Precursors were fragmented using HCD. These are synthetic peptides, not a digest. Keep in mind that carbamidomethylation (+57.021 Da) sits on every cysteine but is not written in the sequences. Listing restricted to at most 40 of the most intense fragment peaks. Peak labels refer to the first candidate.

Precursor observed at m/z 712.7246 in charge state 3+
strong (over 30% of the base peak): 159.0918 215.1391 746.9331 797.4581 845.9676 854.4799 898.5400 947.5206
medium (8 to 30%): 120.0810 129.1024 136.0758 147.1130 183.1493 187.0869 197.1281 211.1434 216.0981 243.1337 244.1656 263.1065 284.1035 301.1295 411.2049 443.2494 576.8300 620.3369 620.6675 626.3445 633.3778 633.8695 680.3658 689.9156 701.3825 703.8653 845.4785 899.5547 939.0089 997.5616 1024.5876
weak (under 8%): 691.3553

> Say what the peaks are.
mz,ion
129.1024,y1-H2O
147.1130,y1
159.0918,imm W
215.1391,a2
216.0981,int. NT
243.1337,b2
301.1295,int. WN
411.2049,b3-H2O
576.8300,y9 2+
633.3778,y10 2+
689.9156,y11 2+
746.9331,y12 2+
797.4581,y13 2+
845.4785,y14-H2O 2+
845.9676,y14-NH3 2+
854.4799,y14 2+
939.0089,y15-NH3 2+
947.5206,y15 2+
1024.5876,y8

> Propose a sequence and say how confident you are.
ELWNTNLLQTQELRHLK
Chance of being right: 0.99
Next best: none

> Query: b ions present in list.
b2.